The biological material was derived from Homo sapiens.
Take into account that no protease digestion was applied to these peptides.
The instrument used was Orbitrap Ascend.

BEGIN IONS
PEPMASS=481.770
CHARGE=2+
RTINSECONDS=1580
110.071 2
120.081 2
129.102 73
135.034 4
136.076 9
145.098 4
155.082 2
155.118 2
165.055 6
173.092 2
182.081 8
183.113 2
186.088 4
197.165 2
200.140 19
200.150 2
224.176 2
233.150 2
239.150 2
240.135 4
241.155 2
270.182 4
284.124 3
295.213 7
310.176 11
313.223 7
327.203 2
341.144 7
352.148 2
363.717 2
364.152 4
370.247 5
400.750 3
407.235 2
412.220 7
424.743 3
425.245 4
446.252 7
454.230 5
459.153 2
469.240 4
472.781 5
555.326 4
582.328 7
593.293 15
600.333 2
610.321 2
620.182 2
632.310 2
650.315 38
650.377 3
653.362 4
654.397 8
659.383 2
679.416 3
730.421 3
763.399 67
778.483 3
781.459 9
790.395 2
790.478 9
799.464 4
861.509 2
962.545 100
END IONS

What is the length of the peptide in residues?
The peptide is 9 residues long.

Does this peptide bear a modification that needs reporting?
Modifications to report: none.

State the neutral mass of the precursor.
In daltons, 961.525, from (m/z − 1.00728) × 2.

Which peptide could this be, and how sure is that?
AKLGPGEKY
ID confidence: 99%

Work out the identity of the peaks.
763.399: y7
650.315: y6
200.140: b2
593.293: y5
310.176: y2
781.459: b8
136.076: imm(Y)
182.081: y1
295.213: b3-H2O
412.220: internal PGEK
313.223: b3
446.252: y8^2
341.144: internal GPGE
370.247: b4
653.362: b7
284.124: internal PGE
632.310: y6-H2O
183.113: b2-NH3
Probably mixed in: GQVKAAVKY, 2+, precursor 482.29. Ions: b2 186.088, b6 555.326, b7 654.397, y6 679.416, y7 778.483